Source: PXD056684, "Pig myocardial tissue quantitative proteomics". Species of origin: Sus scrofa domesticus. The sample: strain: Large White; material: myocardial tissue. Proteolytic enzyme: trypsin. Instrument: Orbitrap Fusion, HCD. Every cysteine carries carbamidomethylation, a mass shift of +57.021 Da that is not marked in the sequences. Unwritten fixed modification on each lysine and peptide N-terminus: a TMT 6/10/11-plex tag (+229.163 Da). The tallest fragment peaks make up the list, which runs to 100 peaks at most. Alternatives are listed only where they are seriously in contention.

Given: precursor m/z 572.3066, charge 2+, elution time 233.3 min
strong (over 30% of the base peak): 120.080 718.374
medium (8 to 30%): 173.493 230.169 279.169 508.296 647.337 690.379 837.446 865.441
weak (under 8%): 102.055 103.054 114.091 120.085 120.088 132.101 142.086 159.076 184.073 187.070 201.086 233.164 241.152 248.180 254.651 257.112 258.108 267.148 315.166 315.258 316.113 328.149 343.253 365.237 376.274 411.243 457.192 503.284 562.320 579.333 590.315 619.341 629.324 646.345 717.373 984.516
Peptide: ICSGAFFL
Match probability: 0.99
PTMs: only the fixed ones
Formula: C51[13C]4H83N10[15N]O13S
Precursor error: -0.9 ppm
Explained intensity: 76%
Backbone bonds with an ion: 7 of 7
Order not fixed by the main ion series: none
Assignments: 114.091 y1-H2O, 120.080 imm. F, 132.101 y1, 230.169 intact tag, 279.169 y2, 315.258 a1, 343.253 b1, 503.284 b2, 562.320 a3, 590.315 b3, 619.341 a4, 629.324 b4-H2O, 647.337 b4, 690.379 a5, 718.374 b5, 837.446 a6, 865.441 b6